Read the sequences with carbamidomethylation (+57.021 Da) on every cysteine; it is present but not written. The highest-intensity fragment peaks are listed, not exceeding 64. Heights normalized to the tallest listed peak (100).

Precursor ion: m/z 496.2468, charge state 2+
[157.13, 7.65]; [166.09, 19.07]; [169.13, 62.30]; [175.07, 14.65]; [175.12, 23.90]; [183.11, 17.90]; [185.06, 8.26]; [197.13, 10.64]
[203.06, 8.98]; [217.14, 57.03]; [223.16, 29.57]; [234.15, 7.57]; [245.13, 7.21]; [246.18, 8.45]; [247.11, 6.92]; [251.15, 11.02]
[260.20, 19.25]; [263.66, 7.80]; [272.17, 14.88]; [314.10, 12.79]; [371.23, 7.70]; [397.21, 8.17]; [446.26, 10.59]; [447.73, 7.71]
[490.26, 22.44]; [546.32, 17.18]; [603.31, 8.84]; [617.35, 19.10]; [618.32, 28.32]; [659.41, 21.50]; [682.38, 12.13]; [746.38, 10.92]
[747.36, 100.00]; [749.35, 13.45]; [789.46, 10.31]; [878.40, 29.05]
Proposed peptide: LMEQSVER
Confidence: secure
Chemical formula: C40H70N12O15S
Theoretical neutral mass: 990.4804 Da
Precursor mass error: -1.4 ppm
Bond coverage: 5 of 7
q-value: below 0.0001
Protein match: Flagellar hook associated protein FlgL (flgL, O67579)
Protein positions: 341-348
Organism: Aquifex aeolicus
Measured neutral mass: 990.479 Da
Marked peaks: 175.12 -> y1, 217.14 -> a2, 245.13 -> b2, 490.26 -> y4, 618.32 -> y5, 747.36 -> y6, 878.40 -> y7

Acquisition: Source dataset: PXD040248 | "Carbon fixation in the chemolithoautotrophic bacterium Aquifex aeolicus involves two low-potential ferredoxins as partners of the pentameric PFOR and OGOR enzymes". The sample under study is from Aquifex aeolicus. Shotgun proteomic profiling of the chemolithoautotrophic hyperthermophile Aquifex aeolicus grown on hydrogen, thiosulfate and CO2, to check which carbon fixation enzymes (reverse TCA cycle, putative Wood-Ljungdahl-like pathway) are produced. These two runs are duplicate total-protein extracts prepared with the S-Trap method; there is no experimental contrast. Sample details: strain: VF5; material: cells; medium: SME mineral medium with thiosulfate under H2/CO2; time: late exponential phase; extract: total protein extract (5% SDS), S-Trap digestion. Digestion of the proteins employed trypsin. Instrument = Q Exactive; fragmentation = HCD.